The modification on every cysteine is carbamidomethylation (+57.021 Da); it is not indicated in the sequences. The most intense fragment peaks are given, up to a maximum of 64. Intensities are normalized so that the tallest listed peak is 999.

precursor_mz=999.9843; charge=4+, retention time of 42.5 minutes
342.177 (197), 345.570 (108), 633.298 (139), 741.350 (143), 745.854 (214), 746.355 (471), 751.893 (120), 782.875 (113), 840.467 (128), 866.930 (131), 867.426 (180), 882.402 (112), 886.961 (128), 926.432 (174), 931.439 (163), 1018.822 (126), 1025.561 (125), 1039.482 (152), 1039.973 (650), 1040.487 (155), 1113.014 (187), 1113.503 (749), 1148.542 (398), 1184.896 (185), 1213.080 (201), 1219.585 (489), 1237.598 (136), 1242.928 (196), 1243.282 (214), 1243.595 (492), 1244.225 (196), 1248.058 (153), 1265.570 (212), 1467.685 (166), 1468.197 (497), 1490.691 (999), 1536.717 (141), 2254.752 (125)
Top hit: AAQASQQIQHPAASLAQAFSEENKPGAGPGQNASSSFSAR (prob. 0.90)
PTMs: none
Formula: C168H262N54O60
Explained intensity: 48%
Backbone bonds with an ion: 13 of 39
Source protein: Uncharacterized protein (TGGT1_315270, A0A125YNA2)
Protein's organism: Toxoplasma gondii
Observed mass: 3995.908 Da
Order not shown by the fragments: A1-Q3, S5-H10, P11-L15, A16-Q17, S20-E21, N23-K24, P25-A27, G28-Q31, N32-A33, S34-R40
Explained peaks: 1490.691 y16, 1468.197 y30++ 13C, 1148.542 y23++, 745.854 y16++, 1265.570 y13, 342.177 b4, 1242.928 y37+++, 1113.014 y22++, 867.426 y18++ 13C, 926.432 y9, 1467.685 y30++, 931.439 y19++, 1248.058 y25++, 1039.482 y21++, 741.350 y7, 633.298 y13++, 866.930 y18++, 886.961 b18++, 751.893 b15++

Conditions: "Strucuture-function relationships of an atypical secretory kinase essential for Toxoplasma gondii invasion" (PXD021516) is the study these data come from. The biological material was derived from Toxoplasma gondii GT1. Protein digestion was performed with trypsin. The instrument used was Q Exactive Plus.